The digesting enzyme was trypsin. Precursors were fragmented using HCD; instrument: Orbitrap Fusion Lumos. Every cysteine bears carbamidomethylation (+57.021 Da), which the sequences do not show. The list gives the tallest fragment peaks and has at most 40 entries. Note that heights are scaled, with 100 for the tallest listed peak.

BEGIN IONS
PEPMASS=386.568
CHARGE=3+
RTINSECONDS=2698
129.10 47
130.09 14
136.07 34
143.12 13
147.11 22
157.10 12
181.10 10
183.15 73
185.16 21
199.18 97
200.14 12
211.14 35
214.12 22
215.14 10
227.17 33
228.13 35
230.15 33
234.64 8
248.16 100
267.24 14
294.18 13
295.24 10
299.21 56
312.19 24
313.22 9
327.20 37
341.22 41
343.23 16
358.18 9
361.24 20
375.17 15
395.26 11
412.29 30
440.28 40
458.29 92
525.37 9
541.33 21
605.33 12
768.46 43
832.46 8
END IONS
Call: IIVGGIM[Oxidation]PITK (99%)
Modified residues: oxidation on M7; Bonds covered: 8 of 10; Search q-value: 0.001; Neutral mass: 1156.682 Da
Ions assigned:
* 129.10 = y1-H2O+
* 130.09 = y1-NH3+
* 147.11 = y1+
* 157.10 = VG internal
* 183.15 = PI-CO internal
* 199.18 = a2+
* 211.14 = PI internal
* 214.12 = VGG internal
* 215.14 = IT internal
* 227.17 = b2+
* 228.13 = GGI internal
* 230.15 = y2-H2O+
* 248.16 = y2+
* 294.18 = PIT-H2O internal
* 312.19 = PIT internal
* 327.20 = IVGG internal
* 343.23 = y3-H2O+
* 358.18 = IM[Oxidation]P internal
* 361.24 = y3+
* 375.17 = GGIM[Oxidation] internal
* 412.29 = a5+
* 440.28 = b5+
* 458.29 = y4+
* 541.33 = y5-CH4SO+
* 605.33 = y5+
* 768.46 = y8-CH4SO+
* 832.46 = y8+